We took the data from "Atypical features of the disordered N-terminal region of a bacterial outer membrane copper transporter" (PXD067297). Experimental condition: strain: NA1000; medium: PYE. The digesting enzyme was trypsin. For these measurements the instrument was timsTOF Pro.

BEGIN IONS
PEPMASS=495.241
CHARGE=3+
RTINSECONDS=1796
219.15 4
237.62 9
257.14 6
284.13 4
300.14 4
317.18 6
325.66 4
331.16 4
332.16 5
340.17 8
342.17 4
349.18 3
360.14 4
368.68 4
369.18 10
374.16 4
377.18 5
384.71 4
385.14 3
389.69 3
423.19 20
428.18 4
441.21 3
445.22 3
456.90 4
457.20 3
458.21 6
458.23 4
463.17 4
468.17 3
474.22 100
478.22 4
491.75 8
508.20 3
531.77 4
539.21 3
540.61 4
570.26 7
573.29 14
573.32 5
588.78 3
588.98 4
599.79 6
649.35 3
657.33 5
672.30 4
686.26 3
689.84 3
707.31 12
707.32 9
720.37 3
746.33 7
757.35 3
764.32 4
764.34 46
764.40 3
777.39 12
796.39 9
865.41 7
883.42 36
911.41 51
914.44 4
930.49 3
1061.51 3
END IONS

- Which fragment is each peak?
  377.18 (y3 +SDR); 474.22 (y4 +P); 237.62 (y4++); 573.29 (y5 +V); 720.37 (y6 +F); 777.39 (y7 +G); 914.44 (y8 +H); 1061.51 (y9 +F); 599.79 (y10++ +H); 423.19 (b4); 570.26 (b5 +F); 707.32 (b6 +H); 764.34 (b7 +G); 911.41 (b8 +F); 360.14 (y3-NH3); 457.20 (y4-NH3); 746.33 (b7-H2O); 588.78 (b11-H2O++); 883.42 (a8)

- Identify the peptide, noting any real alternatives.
  DGIHFHGFVPSDR
Confidence: 0.99
Not ruled out: none found

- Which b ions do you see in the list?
  b4, b5, b6, b7 and b8.

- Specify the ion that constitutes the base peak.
  m/z 474.22: y4, the last 4 residues (PSDR), charge 1+.

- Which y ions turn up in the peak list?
  y3, y4, y5, y6, y7, y8, y9 and y10.